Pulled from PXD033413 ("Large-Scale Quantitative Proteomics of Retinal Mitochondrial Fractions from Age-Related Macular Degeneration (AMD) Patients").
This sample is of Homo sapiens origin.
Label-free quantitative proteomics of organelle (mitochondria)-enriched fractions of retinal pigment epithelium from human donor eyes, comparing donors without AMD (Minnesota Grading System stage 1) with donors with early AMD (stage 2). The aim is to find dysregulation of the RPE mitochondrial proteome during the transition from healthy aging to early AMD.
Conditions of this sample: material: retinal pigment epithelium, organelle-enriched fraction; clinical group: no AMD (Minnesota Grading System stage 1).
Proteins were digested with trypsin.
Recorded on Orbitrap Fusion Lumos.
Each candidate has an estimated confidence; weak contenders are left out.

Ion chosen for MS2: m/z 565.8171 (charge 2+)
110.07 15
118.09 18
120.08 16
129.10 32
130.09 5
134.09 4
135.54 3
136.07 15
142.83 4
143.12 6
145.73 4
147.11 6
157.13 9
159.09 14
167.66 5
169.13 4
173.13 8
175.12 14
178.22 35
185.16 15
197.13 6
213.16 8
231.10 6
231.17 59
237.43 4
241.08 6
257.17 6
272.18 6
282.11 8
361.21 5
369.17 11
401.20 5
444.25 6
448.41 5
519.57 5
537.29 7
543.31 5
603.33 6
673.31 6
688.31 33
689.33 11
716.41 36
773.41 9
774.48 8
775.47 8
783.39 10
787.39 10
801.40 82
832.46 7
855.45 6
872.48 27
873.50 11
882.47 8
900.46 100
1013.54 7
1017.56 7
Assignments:
- 118.09: y1 +V
- 231.17: y2 +L
- 444.25: b4
- 688.31: b6 +DE
- 801.40: b7 +I
- 401.20: b7++
- 900.46: b8 +V
- 1013.54: b9 +L
- 213.16: y2-H2O
- 783.39: b7-H2O
- 882.47: b8-H2O
- 773.41: a7
Candidates:
- KSDIDEIVLV: 99%
Modified residues: none | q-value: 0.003 | From protein: Endoplasmic reticulum chaperone BiP (HSPA5, P11021) | Location: 353-362 | Taxon: Homo sapiens | Neutral mass: 1129.620 Da | Peptide ends: one end was not made by the enzyme